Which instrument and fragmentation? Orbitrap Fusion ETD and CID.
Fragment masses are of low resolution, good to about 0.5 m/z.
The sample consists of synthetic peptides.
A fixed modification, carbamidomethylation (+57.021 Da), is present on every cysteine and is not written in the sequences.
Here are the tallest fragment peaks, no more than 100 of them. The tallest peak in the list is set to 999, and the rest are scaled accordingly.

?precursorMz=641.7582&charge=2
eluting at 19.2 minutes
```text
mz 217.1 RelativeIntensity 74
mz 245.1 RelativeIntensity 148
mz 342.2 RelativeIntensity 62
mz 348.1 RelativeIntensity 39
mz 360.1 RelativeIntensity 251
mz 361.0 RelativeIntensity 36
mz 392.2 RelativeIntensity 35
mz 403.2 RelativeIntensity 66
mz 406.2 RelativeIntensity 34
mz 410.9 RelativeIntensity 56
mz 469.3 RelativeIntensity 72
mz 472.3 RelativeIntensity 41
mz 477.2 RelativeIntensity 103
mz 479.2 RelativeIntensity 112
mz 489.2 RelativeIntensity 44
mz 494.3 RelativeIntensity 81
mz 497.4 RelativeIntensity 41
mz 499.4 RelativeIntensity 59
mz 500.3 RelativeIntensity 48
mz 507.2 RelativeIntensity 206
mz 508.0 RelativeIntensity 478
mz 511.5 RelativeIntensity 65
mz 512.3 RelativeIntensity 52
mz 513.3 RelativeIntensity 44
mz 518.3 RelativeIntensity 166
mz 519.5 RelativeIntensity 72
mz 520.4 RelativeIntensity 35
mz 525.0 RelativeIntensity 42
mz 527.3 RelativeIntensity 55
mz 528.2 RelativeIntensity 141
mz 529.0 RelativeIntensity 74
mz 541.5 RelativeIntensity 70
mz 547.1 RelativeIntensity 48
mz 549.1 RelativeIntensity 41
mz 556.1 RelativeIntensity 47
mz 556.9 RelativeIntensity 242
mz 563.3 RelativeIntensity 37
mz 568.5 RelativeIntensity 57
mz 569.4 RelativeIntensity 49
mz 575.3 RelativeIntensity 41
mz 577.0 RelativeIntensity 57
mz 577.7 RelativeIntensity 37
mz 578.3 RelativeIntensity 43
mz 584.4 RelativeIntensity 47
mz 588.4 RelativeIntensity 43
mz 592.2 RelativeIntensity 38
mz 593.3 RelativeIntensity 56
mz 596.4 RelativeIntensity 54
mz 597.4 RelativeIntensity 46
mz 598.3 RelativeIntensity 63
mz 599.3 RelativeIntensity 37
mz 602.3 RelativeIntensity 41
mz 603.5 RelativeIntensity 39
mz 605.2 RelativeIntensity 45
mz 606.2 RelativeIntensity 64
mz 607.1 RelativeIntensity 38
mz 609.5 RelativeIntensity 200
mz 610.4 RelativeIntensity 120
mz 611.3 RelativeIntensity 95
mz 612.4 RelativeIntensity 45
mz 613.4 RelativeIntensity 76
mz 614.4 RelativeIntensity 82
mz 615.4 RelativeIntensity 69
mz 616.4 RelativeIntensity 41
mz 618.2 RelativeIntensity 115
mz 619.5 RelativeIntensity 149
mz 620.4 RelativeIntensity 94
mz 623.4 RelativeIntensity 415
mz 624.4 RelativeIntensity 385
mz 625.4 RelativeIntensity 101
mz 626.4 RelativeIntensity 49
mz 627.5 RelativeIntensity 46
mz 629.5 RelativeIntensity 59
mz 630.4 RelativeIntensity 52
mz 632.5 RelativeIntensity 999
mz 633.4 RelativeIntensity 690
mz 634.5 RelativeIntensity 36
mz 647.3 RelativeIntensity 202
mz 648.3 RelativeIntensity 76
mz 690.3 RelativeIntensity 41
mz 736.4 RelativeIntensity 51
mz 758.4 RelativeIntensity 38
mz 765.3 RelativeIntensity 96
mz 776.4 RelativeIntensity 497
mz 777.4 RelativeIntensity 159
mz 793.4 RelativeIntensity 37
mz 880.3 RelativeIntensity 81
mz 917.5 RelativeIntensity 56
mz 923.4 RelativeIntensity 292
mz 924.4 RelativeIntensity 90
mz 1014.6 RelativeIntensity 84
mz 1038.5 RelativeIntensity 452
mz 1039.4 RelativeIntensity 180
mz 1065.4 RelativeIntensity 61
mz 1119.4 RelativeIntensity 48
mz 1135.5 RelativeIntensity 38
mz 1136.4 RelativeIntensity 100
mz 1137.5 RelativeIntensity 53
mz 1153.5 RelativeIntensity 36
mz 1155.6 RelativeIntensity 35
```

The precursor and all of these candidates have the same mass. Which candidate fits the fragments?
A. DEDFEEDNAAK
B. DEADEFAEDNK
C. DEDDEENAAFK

Choose A, DEDFEEDNAAK. A count of matched b and y ions gives 15 for A, 5 for B and 7 for C.

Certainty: 0.99
Fragment annotation: [(403.2, "y4"), (518.3, "y5"), (647.3, "y6"), (776.4, "y7"), (923.4, "y8"), (1038.5, "y9"), (245.1, "b2"), (360.1, "b3"), (507.2, "b4"), (765.3, "b6"), (880.3, "b7"), (1065.4, "b9"), (1136.4, "b10"), (758.4, "y7-H2O"), (342.2, "b3-H2O"), (489.2, "b4-H2O"), (618.2, "b5-H2O"), (1119.4, "b10-NH3"), (217.1, "a2"), (479.2, "a4"), (632.5, "p-H2O 2+"), (361.0, "b3 iso1"), (519.5, "y5 iso1"), (648.3, "y6 iso1"), (777.4, "y7 iso1"), (924.4, "y8 iso1"), (1039.4, "y9 iso1"), (1137.5, "b10 iso1")]